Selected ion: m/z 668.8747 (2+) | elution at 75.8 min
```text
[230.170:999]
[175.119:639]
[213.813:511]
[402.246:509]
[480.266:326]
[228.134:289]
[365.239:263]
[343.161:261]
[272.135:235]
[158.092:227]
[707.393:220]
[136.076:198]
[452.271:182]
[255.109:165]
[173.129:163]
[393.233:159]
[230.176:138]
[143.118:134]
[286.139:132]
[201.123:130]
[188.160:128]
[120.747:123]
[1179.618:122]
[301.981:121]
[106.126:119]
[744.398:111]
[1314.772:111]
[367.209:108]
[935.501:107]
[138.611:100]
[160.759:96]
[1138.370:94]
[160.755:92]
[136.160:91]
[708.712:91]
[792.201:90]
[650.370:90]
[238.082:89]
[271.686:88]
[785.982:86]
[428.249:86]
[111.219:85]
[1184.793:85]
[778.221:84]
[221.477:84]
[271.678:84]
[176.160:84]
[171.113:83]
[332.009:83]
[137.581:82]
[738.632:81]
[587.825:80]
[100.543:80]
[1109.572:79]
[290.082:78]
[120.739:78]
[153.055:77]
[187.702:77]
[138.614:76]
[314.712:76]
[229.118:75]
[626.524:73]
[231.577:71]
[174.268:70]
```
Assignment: [TMT6plex]-YSIGGLDLNR
Confidence: confident, 99%
PTMs: a TMT 6/10/11-plex tag on the N-terminus
Elemental formula: C56[13C]4H98N15[15N]O18
Calculated monoisotopic mass: 1335.7350 Da
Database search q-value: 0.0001
Measured neutral mass: 1335.735 Da
Order not fixed by the main ion series: L6-D7, L8-N9
Marked peaks: 230.17 (cleaved tag) | 175.12 (y1) | 402.25 (y3) | 480.27 (b2) | 228.13 (internal IGG) | 365.24 (a1) | 343.16 (internal DLN) | 272.14 (y2-NH3) | 158.09 (y1-NH3) | 707.39 (b5) | 136.08 (Imm-Y) | 452.27 (a2) | 393.23 (b1) | 286.14 (internal GLD) | 744.40 (y7) | 935.50 (b7) | 650.37 (b4)

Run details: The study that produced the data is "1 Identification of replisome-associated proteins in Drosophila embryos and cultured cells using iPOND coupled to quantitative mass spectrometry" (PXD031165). The sample comes from Drosophila melanogaster. The sample: material: whole embryos; time: 3-5 h after egg laying (post-MZT); extract: iPOND streptavidin pull-down of EdU-labelled nascent chromatin; multiplexed conditions: EdU pulse and thymidine chase replicates. Enzyme used for proteolysis: trypsin. Precursor fragmentation: HCD.